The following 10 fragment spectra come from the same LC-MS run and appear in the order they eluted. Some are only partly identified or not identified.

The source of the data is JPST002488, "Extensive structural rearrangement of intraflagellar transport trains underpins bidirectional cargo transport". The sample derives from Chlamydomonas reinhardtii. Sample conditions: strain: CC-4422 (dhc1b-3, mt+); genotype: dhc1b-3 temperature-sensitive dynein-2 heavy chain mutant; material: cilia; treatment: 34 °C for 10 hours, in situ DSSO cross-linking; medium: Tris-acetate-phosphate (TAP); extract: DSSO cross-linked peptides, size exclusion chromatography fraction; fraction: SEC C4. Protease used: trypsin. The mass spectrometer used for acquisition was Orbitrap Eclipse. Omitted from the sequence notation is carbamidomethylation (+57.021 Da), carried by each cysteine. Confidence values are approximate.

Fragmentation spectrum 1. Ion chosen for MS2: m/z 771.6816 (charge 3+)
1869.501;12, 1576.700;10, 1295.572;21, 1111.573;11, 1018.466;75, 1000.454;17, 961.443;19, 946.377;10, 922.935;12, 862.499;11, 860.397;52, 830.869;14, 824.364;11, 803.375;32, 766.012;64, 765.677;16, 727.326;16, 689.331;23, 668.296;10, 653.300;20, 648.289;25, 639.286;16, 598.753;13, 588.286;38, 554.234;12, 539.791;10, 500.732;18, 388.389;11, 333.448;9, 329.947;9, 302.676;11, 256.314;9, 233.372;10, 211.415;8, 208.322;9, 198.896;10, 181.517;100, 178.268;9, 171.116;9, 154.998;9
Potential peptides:
- GSHSGAGVGGGGGSGGGVGTGGGTGGGGGGAR, probability 90%
Calculated mass: 2312.0238 Da
Bond coverage: 10 of 31
Protein: FIST C-domain domain-containing protein (CHLRE_06g278259v5, A0A2K3DPB3)
Residues whose order the peaks leave open: G1-G7, G12-G17, G25-R32
Assignments:
- 588.286: y8
- 689.331: y9
- 803.375: y11
- 860.397: y12
- 961.443: y13
- 1018.466: y14
- 830.869: y24^2
- 554.234: b7
- 653.300: b8
- 824.364: b11
- 598.753: b17^2
- 1295.572: b18
- 648.289: b18^2
- 727.326: b20^2
- 1000.454: y14-H2O
- 500.732: y14-H2O^2
- 639.286: b18-H2O^2
- 765.677: precursor-H2O^3
- 766.012: precursor-NH3^3

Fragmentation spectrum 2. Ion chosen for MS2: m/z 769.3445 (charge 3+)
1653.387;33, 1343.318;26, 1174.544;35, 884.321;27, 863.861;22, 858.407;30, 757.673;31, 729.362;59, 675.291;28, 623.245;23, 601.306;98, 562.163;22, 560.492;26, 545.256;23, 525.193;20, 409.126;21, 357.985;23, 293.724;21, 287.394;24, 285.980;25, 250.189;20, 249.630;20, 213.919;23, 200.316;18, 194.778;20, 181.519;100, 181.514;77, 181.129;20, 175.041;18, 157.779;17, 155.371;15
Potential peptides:
- QQAGASSSGTGAEGTGTEGAGPGSGAR, probability 60%
Assignments:
- 601.306: y7
- 729.362: y9
- 858.407: y10
- 1174.544: y14

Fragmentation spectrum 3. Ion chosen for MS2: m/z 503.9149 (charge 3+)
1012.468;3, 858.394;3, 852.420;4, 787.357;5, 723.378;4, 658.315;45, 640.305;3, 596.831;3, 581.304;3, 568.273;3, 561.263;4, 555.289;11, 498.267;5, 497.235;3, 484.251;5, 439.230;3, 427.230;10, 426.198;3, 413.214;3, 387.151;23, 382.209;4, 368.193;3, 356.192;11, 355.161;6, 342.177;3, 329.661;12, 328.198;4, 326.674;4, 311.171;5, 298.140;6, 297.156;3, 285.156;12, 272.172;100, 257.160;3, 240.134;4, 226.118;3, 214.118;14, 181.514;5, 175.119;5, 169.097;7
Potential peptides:
- AAAAAAAGPAEPSSDPR, probability 99%
Calculated mass: 1508.7219 Da
Bond coverage: 12 of 16
Protein: Uncharacterized protein (CHLRE_09g389150v5, A0A2K3DDM6)
Residues whose order the peaks leave open: S13-D15
Assignments:
- 175.119: y1
- 272.172: y2
- 561.263: y5
- 658.315: y6
- 329.661: y6^2
- 787.357: y7
- 858.394: y8
- 1012.468: y10
- 214.118: b3
- 285.156: b4
- 356.192: b5
- 427.230: b6
- 498.267: b7
- 555.289: b8
- 723.378: b10
- 852.420: b11
- 640.305: y6-H2O
- 257.160: a4
- 328.198: a5
- 169.097: internal PA
- 226.118: internal AGP
- 297.156: internal AAGP
- 298.140: internal PAE
- 355.161: internal GPAE
- 387.151: internal PSSD

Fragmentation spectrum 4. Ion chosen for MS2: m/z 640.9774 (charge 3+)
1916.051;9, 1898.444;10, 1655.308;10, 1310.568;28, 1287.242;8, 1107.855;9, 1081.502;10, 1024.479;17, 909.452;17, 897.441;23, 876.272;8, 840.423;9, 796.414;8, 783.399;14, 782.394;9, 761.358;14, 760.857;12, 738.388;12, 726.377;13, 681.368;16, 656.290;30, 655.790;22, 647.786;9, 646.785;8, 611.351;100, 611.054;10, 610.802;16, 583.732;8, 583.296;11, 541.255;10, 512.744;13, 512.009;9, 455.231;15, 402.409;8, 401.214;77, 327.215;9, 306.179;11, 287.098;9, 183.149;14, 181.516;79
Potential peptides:
- LGRPEAGGGGGDGGGDPIPER, probability 99%
Calculated mass: 1919.9086 Da
Bond coverage: 10 of 20
Protein: Uncharacterized protein (CHLRE_16g683147v5, A0A2K3CW18)
Residues whose order the peaks leave open: L1-R3, P4-G7, P17-I18, P19-R21
Assignments:
- 401.214: y3
- 611.351: y5
- 306.179: y5^2
- 726.377: y6
- 783.399: y7
- 840.423: y8
- 897.441: y9
- 327.215: b3
- 681.368: b7
- 738.388: b8
- 909.452: b11
- 455.231: b11^2
- 1024.479: b12
- 512.744: b12^2
- 1081.502: b13
- 541.255: b13^2
- 1310.568: b16
- 655.790: b16^2
- 760.857: b18^2
- 646.785: b16-H2O^2
- 287.098: internal GGGD
- 656.290: b16^2 M+1
- 761.358: b18^2 M+1

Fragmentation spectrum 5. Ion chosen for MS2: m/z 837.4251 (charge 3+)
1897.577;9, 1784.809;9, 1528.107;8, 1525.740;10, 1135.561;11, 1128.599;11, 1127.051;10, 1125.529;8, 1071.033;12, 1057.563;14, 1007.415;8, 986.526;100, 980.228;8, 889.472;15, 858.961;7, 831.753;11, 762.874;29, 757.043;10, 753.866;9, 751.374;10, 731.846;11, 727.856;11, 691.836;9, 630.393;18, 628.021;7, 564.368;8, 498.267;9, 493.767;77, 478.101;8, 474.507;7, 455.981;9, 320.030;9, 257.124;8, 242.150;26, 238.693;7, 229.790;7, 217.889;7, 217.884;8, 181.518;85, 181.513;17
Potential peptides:
- LQQQQQQQDKEAAPGSDSGVVLR, probability 90%
Calculated mass: 2509.2521 Da
Bond coverage: 9 of 22
Protein: Uncharacterized protein (CHLRE_03g143847v5, A8J389)
Residues whose order the peaks leave open: L1-Q2, Q5-D9, K10-E11, G15-D17, S18-R23
Assignments:
- 630.393: y6
- 889.472: y9
- 986.526: y10
- 493.767: y10^2
- 1057.563: y11
- 1128.599: y12
- 1071.033: y20^2
- 757.043: y21^3
- 242.150: b2
- 498.267: b4
- 1125.529: b9
- 691.836: b11^2
- 762.874: b13^2
- 753.866: b13-H2O^2
- 831.753: precursor-NH3^3
- 257.124: internal QQ

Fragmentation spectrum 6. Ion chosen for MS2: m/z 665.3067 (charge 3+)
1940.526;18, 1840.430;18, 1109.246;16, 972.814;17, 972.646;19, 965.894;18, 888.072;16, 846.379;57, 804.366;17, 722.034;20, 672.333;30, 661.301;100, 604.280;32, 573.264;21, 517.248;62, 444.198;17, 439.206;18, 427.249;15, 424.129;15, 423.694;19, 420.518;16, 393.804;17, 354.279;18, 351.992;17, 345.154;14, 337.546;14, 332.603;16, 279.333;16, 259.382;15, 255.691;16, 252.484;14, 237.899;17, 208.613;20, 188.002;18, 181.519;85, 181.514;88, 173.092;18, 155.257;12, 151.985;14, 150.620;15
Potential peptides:
- TAGASGAGVGSFGGAGQGSGGGGGGR, probability 90%
Calculated mass: 1992.8998 Da
Bond coverage: 7 of 25
Protein: EF-hand domain-containing protein (CHLRE_01g055428v5, A0A2K3E8C8)
Residues whose order the peaks leave open: T1-A2, G3-G8, G10-A15, G16-Q17, G20-R26
Assignments:
- 517.248: y7
- 604.280: y8
- 661.301: y9
- 846.379: y11
- 423.694: y11^2
- 173.092: b2
- 573.264: b8
- 672.333: b9

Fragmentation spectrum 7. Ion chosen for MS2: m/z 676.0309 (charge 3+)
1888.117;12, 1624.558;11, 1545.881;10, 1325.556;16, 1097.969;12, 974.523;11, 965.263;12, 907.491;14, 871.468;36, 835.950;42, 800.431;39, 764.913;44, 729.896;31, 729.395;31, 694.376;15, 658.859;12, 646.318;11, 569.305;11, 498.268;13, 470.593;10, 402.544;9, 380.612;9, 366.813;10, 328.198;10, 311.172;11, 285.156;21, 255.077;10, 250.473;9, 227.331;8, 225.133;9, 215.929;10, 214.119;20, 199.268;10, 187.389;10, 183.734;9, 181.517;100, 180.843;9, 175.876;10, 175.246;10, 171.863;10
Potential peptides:
- AAAAAAAAAAAGGRPGTAGTTTIR, probability 90%
Calculated mass: 2025.0715 Da
Bond coverage: 7 of 23
Protein: Uncharacterized protein (CHLRE_05g236700v5, A0A2K3DSU5)
Residues whose order the peaks leave open: A9-R14, P15-R24
Assignments:
- 974.523: y10
- 729.395: y16^2
- 764.913: y17^2
- 800.431: y18^2
- 835.950: y19^2
- 871.468: y20^2
- 214.119: b3
- 285.156: b4
- 498.268: b7
- 569.305: b8
- 729.896: y16^2 M+1

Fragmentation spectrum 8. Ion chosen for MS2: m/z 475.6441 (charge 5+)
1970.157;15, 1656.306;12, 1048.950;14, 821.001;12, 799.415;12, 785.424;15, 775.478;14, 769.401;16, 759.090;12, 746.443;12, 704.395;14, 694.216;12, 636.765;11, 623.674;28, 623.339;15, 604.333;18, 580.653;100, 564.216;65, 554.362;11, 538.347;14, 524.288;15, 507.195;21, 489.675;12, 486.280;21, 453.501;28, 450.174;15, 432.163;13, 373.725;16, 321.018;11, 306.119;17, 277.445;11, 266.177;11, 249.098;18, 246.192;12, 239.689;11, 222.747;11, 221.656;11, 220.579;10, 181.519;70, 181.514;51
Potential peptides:
- [-17.0265]-QHGSGGGAGLYHAVQPQHALHLR, probability 90%
Calculated mass: 2373.1839 Da
Bond coverage: 10 of 22
Protein: Uncharacterized protein (CHLRE_03g199871v5, A0A2K3DZJ7)
Residues whose order the peaks leave open: Q1-H2, S4-G5, G9-L10, Y11-Q15, P16-Q17, H18-A19, L20-R23
Assignments:
- 538.347: y4
- 746.443: y6
- 373.725: y6^2
- 486.280: y8^2
- 785.424: y13^2
- 580.653: y15^3
- 604.333: y16^3
- 623.339: y17^3
- 249.098: b2
- 306.119: b3
- 450.174: b5
- 507.195: b6
- 564.216: b7
- 432.163: b5-H2O
- 623.674: y17^3 M+1

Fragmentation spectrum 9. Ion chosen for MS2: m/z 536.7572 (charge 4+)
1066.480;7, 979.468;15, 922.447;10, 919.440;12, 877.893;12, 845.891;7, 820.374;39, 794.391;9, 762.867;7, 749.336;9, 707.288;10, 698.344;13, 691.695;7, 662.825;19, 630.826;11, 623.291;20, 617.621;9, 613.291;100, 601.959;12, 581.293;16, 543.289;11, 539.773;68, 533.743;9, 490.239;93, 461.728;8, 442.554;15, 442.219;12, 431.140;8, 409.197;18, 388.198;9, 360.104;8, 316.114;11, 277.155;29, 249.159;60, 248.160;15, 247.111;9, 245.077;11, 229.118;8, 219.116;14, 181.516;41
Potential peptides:
- YLLDDEAVM[+15.9949]VGGANHSHATK, probability 99%
Calculated mass: 2143.0004 Da
Bond coverage: 12 of 19
Residues whose order the peaks leave open: Y1-L2, G12-A13, N14-H15, S16-A18, T19-K20
Assignments:
- 248.160: y2
- 543.289: y5
- 794.391: y7
- 922.447: y9
- 461.728: y9^2
- 979.468: y10
- 490.239: y10^2
- 539.773: y11^2
- 613.291: y12^2
- 409.197: y12^3
- 662.825: y13^2
- 442.219: y13^3
- 698.344: y14^2
- 762.867: y15^2
- 877.893: y17^2
- 623.291: y18^3
- 277.155: b2
- 749.336: b6
- 820.374: b7
- 919.440: b8
- 1066.480: b9
- 581.293: y12-CH4SO^2
- 630.826: y13-CH4SO^2
- 845.891: y17-CH4SO^2
- 249.159: a2
- 219.116: internal VM[+15.9949]-CO
- 229.118: internal LD
- 245.077: internal DE
- 247.111: internal VM[+15.9949]
- 316.114: internal DEA
- 360.104: internal DDE
- 431.140: internal DDEA
- 442.554: y13^3 M+1

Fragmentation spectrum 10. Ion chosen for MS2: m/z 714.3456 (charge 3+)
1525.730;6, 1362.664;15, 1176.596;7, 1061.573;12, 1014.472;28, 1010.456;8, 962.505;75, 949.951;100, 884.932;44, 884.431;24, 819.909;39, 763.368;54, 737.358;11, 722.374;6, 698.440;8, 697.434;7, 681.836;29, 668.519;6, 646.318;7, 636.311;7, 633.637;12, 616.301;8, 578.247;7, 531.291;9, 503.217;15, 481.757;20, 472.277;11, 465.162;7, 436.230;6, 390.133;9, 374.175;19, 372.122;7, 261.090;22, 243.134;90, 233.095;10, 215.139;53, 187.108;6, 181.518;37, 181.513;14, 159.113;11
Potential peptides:
- IEMELYADDVPKTAENFR, probability 99%
Calculated mass: 2140.0147 Da
Bond coverage: 13 of 17
Residues whose order the peaks leave open: P11-K12, A14-E15, N16-R18
Assignments:
- 436.230: y3
- 636.311: y5
- 737.358: y6
- 962.505: y8
- 481.757: y8^2
- 1061.573: y9
- 531.291: y9^2
- 1176.596: y10
- 646.318: y11^2
- 1362.664: y12
- 681.836: y12^2
- 1525.730: y13
- 763.368: y13^2
- 819.909: y14^2
- 884.431: y15^2
- 949.951: y16^2
- 633.637: y16^3
- 1014.472: y17^2
- 243.134: b2
- 374.175: b3
- 503.217: b4
- 616.301: b5
- 215.139: a2
- 233.095: internal EM-CO
- 261.090: internal EM
- 372.122: internal EME-H2O
- 390.133: internal EME
- 465.162: internal YADD
- 884.932: y15^2 M+1